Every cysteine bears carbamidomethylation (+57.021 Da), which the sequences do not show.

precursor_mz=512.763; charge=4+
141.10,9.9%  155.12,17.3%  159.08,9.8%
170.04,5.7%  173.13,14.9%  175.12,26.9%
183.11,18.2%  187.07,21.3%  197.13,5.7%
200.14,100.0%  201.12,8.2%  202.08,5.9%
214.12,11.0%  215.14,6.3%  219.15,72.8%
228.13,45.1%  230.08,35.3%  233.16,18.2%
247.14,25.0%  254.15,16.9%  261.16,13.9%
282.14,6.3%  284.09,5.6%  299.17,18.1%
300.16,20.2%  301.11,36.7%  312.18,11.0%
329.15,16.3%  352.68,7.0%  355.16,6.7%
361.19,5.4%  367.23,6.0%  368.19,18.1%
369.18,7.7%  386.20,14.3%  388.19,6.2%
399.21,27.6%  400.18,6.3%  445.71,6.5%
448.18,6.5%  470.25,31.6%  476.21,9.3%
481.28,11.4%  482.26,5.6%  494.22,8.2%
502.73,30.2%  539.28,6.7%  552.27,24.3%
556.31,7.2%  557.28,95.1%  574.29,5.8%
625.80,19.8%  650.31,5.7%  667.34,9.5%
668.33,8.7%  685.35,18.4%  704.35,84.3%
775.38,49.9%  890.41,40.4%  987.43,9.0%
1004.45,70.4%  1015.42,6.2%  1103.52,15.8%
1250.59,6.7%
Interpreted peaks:
int AS	159.08
int SL-CO	173.13
y1	175.12
int SL-H2O	183.11
int GE	187.07
a2	200.14
int SL	201.12
int ND-CO	202.08
int VN	214.12
int FV-CO	219.15
b2	228.13
int ND	230.08
int IF-CO	233.16
int FV	247.14
int IF	261.16
b3-NH3	282.14
b3	299.17
int LGE	300.16
int NDA	301.11
y2	312.18
int VND	329.15
y6 2+	352.68
int FVN	361.19
b4-H2O	368.19
b4-NH3	369.18
b4	386.20
y7 2+	388.19
y3	399.21
int VNDA	400.18
y8 2+	445.71
int NDAF	448.18
y4	470.25
int FVND	476.21
b5-H2O	481.28
b5-NH3	482.26
y9-NH3 2+	494.22
y9 2+	502.73
b6-NH3	539.28
y10 2+	552.27
b6	556.31
y5	557.28
y11 2+	625.80
b7-H2O	667.34
b7-NH3	668.33
b7	685.35
y6	704.35
y7	775.38
y8	890.41
y9-NH3	987.43
y9	1004.45
y10	1103.52
y11	1250.59
Likeliest peptide: NIASLGEIFVNDAFSASHR (almost certain, 99%)
PTMs: none
Molecular formula: C90H138N26O29
Theoretical neutral mass: 2047.0123 Da
Bonds covered: 16 of 18
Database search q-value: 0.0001

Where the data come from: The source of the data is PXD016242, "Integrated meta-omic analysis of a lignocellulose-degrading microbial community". Conditions of this sample: organism: SEM1b microbial consortium (Ruminiclostridium thermocellum, Coprothermobacter proteolyticus, Methanothermobacter thermautotrophicus and others); material: cells from culture; medium: spruce cellulose medium; time: 23 h. Digest: trypsin. Fragment spectra were generated by HCD and measured on Q Exactive.